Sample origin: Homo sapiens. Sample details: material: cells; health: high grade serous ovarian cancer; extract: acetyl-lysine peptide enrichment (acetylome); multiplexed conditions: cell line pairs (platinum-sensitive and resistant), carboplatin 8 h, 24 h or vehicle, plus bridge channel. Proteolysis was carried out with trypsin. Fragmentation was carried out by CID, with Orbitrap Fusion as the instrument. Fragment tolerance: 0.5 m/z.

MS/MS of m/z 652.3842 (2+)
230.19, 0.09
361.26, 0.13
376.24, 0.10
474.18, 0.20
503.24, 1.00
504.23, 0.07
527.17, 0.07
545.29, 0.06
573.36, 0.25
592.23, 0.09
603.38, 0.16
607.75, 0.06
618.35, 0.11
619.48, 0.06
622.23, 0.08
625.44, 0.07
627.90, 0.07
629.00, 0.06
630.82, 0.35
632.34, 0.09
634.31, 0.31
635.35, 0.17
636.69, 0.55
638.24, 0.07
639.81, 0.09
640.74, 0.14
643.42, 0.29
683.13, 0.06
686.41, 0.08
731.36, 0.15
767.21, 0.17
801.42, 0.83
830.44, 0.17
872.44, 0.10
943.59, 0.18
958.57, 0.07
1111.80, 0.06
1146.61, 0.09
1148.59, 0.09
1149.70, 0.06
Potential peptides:
1. (tmt)-MLVIDASK(ac)R | very high
Modifications: a TMT 6/10/11-plex tag on the N-terminus and acetylation on K8; Molecular formula: C54[13C]4H103N14[15N]O16S; Calculated mass: 1302.7532 Da; Mass error: +0.5 ppm; Bonds covered: 6 of 8; Taxon: Homo sapiens; Order not fixed by the main ion series: S7-R9
Peak identities:
230.19, 0.09 [none]
361.26, 0.13 [b1]
376.24, 0.10 [none]
474.18, 0.20 [b2]
503.24, 1.00 [y4]
504.23, 0.07 [y4 13C]
527.17, 0.07 [none]
545.29, 0.06 [a3]
573.36, 0.25 [b3]
592.23, 0.09 [none]
603.38, 0.16 [none]
607.75, 0.06 [none]
618.35, 0.11 [y5]
619.48, 0.06 [y5 13C]
622.23, 0.08 [none]
625.44, 0.07 [none]
627.90, 0.07 [none]
629.00, 0.06 [none]
630.82, 0.35 [none]
632.34, 0.09 [none]
634.31, 0.31 [none]
635.35, 0.17 [none]
636.69, 0.55 [none]
638.24, 0.07 [none]
639.81, 0.09 [none]
640.74, 0.14 [none]
643.42, 0.29 [parent-H2O^2]
683.13, 0.06 [none]
686.41, 0.08 [b4]
731.36, 0.15 [y6]
767.21, 0.17 [none]
801.42, 0.83 [b5]
830.44, 0.17 [y7]
872.44, 0.10 [b6]
943.59, 0.18 [y8]
958.57, 0.07 [none]
1111.80, 0.06 [none]
1146.61, 0.09 [none]
1148.59, 0.09 [none]
1149.70, 0.06 [none]